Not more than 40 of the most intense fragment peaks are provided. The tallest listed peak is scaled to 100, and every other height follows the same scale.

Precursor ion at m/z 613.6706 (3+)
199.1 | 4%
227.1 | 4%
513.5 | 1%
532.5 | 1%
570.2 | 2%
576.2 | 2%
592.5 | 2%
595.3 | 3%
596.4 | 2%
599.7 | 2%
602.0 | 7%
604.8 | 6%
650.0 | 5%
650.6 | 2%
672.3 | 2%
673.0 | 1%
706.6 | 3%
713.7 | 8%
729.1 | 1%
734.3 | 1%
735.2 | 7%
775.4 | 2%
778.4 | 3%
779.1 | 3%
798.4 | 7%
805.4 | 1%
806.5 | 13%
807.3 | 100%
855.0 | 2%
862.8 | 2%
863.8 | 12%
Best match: ILGSGISSSSVLHGM[Oxidation]VFK[Label:2H(4)], 90%
PTMs: oxidation on M15 and a SILAC label on K18
Bonds covered: 6 of 17
Ion assignments:
650.0  y12++
706.6  y13++
735.2  y14++
778.4  y15++
807.3  y16++
863.8  y17++
576.2  y17+++
227.1  b2

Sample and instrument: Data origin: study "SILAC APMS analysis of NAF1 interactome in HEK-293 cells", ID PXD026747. Species: Homo sapiens. Conditions of this sample: strain: Flp-In T-REx 293; material: cells; time: 3 h induction. Proteins were digested with trypsin. Acquisition was done on LTQ Orbitrap Elite. Fragment m/z values are accurate only to about 0.5.